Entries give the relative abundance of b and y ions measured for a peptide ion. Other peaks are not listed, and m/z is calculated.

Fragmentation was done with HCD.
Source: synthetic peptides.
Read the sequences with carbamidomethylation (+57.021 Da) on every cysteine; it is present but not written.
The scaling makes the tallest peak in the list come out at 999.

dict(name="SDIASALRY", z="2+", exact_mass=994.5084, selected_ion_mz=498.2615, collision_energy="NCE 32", data={
    182.081: (110, "y1"),
    203.066: (90, "b2"),
    316.150: (250, "b3"),
    338.182: (100, "y2"),
    387.187: (30, "b4"),
    451.266: (160, "y3"),
    522.303: (330, "y4"),
    545.257: (20, "b6"),
    609.336: (929, "y5"),
    680.373: (999, "y6"),
    814.442: (20, "b8")
})

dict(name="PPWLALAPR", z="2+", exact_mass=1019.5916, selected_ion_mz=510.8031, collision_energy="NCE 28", data={
    175.119: (20, "y1"),
    195.113: (40, "b2"),
    272.172: (70, "y2"),
    343.209: (70, "y3"),
    381.192: (70, "b3"),
    413.750: (40, "y7++"),
    456.293: (130, "y4"),
    462.277: (999, "y8++"),
    494.276: (80, "b4"),
    527.330: (400, "y5"),
    565.313: (50, "b5"),
    640.414: (360, "y6"),
    678.397: (30, "b6"),
    749.434: (60, "b7"),
    826.493: (260, "y7"),
    923.546: (290, "y8")
})

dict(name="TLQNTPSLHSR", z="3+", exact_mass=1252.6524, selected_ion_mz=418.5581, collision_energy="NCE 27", data={
    175.119: (135, "y1"),
    200.109: (45, "y3++"),
    215.139: (393, "b2"),
    262.151: (180, "y2"),
    300.167: (90, "y5++"),
    343.198: (22, "b3"),
    348.693: (763, "y6++"),
    399.210: (517, "y3"),
    456.238: (146, "y8++"),
    457.241: (45, "b4"),
    520.268: (191, "y9++"),
    558.288: (45, "b5"),
    599.326: (213, "y5"),
    696.379: (999, "y6"),
    797.426: (180, "y7"),
    911.469: (90, "y8")
})

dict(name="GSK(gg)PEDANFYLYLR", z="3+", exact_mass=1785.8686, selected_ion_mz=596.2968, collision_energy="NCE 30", data={
    145.061: (20, "b2"),
    175.119: (110, "y1"),
    282.679: (20, "y4++"),
    288.203: (100, "y2"),
    364.211: (30, "y5++"),
    364.664: (10, "b6++"),
    387.199: (250, "b3"),
    400.183: (10, "b7++"),
    437.745: (20, "y6++"),
    451.266: (549, "y3"),
    457.204: (30, "b8++"),
    530.738: (40, "b9++"),
    564.350: (999, "y4"),
    613.294: (20, "b5"),
    700.846: (90, "y11++"),
    727.414: (789, "y5"),
    799.358: (110, "b7"),
    821.915: (30, "y12++"),
    874.482: (270, "y6"),
    913.401: (190, "b8"),
    988.525: (90, "y7"),
    1059.562: (10, "y8"),
    1060.469: (80, "b9"),
    1174.589: (20, "y9"),
    1223.533: (10, "b10")
})

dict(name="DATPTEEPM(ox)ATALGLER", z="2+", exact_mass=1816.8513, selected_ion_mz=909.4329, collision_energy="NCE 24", data={
    175.119: (10, "y1"),
    187.071: (30, "b2"),
    288.119: (50, "b3"),
    304.162: (20, "y2"),
    474.267: (60, "y4"),
    537.784: (40, "y10++"),
    587.351: (30, "y5"),
    615.262: (30, "b6"),
    658.388: (30, "y6"),
    744.305: (60, "b7"),
    759.436: (30, "y7"),
    765.877: (999, "y14++"),
    816.401: (160, "y15++"),
    830.473: (20, "y8"),
    1074.561: (390, "y10"),
    1203.604: (120, "y11"),
    1332.646: (50, "y12"),
    1344.599: (10, "b13"),
    1433.694: (20, "y13"),
    1530.747: (90, "y14")
})

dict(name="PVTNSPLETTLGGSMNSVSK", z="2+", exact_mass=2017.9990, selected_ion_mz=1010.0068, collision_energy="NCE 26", data={
    147.113: (53, "y1"),
    197.128: (105, "b2"),
    234.145: (315, "y2"),
    298.176: (368, "b3"),
    333.213: (53, "y3"),
    412.219: (315, "b4"),
    420.245: (53, "y4"),
    499.251: (894, "b5"),
    534.288: (105, "y5"),
    665.329: (105, "y6"),
    760.885: (210, "y15++"),
    804.401: (105, "y16++"),
    809.382: (368, "y8"),
    838.430: (263, "b8"),
    861.422: (53, "y17++"),
    866.404: (999, "y9"),
    911.946: (579, "y18++"),
    939.478: (210, "b9"),
    979.488: (473, "y10"),
    1040.526: (105, "b10"),
    1080.535: (421, "y11"),
    1153.610: (210, "b11"),
    1181.583: (526, "y12"),
    1210.631: (105, "b12"),
    1310.626: (263, "y13"),
    1520.762: (946, "y15"),
    1607.795: (105, "y16"),
    1721.837: (53, "y17")
})

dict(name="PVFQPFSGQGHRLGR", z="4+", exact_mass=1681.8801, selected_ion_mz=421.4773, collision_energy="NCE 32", data={
    175.119: (40, "y1"),
    197.128: (120, "b2"),
    232.140: (10, "y2"),
    319.696: (10, "y5++"),
    344.197: (90, "b3"),
    345.224: (20, "y3"),
    348.207: (40, "y6++"),
    404.551: (10, "y11+++"),
    412.236: (30, "y7++"),
    440.747: (180, "y8++"),
    472.255: (310, "b4"),
    484.263: (999, "y9++"),
    557.797: (180, "y10++"),
    569.308: (50, "b5"),
    606.323: (70, "y11++")
})

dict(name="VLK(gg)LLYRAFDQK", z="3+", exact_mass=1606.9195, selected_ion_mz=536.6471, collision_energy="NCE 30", data={
    147.113: (80, "y1"),
    213.160: (150, "b2"),
    275.171: (320, "y2"),
    382.706: (20, "y6++"),
    390.198: (40, "y3"),
    455.298: (130, "b3"),
    464.238: (60, "y7++"),
    520.780: (100, "y8++"),
    536.337: (30, "b8++"),
    568.382: (30, "b4"),
    577.322: (320, "y9++"),
    608.304: (30, "y5"),
    667.385: (100, "b10++"),
    681.466: (20, "b5"),
    698.391: (999, "y10++"),
    754.933: (509, "y11++"),
    764.405: (20, "y6"),
    844.529: (10, "b6"),
    927.468: (30, "y7"),
    1040.552: (40, "y8"),
    1153.636: (30, "y9")
})

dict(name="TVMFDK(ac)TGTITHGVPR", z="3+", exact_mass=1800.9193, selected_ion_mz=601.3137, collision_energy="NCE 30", data={
    175.119: (30, "y1"),
    201.123: (999, "b2"),
    272.172: (519, "y2"),
    283.164: (20, "y5++"),
    332.164: (140, "b3"),
    333.688: (20, "y6++"),
    371.240: (60, "y3"),
    428.262: (380, "y4"),
    433.210: (150, "b7++"),
    469.264: (150, "y9++"),
    519.788: (320, "y10++"),
    565.320: (280, "y5"),
    604.841: (370, "y11++"),
    662.354: (719, "y12++"),
    666.368: (420, "y6"),
    735.889: (849, "y13++"),
    779.452: (200, "y7"),
    801.409: (829, "y14++"),
    880.500: (130, "y8"),
    937.521: (529, "y9"),
    1038.569: (440, "y10"),
    1208.675: (30, "y11"),
    1323.702: (90, "y12")
})

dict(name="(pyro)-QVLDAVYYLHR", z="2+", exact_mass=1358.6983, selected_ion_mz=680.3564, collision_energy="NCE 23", data={
    175.119: (130, "y1"),
    312.178: (210, "y2"),
    324.192: (100, "b3"),
    376.198: (20, "y5++"),
    425.262: (180, "y3"),
    425.732: (50, "y6++"),
    439.219: (430, "b4"),
    461.251: (250, "y7++"),
    510.256: (699, "b5"),
    518.764: (200, "y8++"),
    575.306: (220, "y9++"),
    588.325: (340, "y4"),
    609.324: (380, "b6"),
    751.389: (999, "y5"),
    772.388: (120, "b7"),
    850.457: (300, "y6"),
    921.494: (150, "y7"),
    935.451: (100, "b8"),
    1036.521: (120, "y8"),
    1185.594: (80, "b10")
})

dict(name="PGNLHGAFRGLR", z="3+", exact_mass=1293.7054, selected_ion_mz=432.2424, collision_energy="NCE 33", data={
    155.081: (110, "b2"),
    175.119: (110, "y1"),
    269.124: (150, "b3"),
    345.224: (40, "y3"),
    360.219: (10, "y6++"),
    382.208: (20, "b4"),
    388.730: (190, "y7++"),
    457.259: (440, "y8++"),
    513.801: (180, "y9++"),
    570.823: (260, "y10++"),
    599.334: (999, "y11++"),
    776.453: (40, "y7"),
    913.511: (10, "y8")
})

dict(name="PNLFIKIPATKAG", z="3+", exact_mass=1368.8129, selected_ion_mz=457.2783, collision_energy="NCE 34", data={
    147.076: (80, "y2"),
    212.103: (709, "b2"),
    272.658: (999, "y6++"),
    275.171: (280, "y3"),
    325.187: (899, "b3"),
    376.219: (290, "y4"),
    393.248: (20, "y8++"),
    413.763: (70, "b7++"),
    447.256: (290, "y5"),
    472.255: (659, "b4"),
    523.324: (10, "y10++"),
    544.309: (949, "y6"),
    585.340: (200, "b5"),
    636.887: (10, "y12++"),
    657.393: (70, "y7"),
    713.434: (70, "b6"),
    785.488: (30, "y8"),
    826.519: (30, "b7"),
    898.572: (20, "y9"),
    1045.641: (20, "y10")
})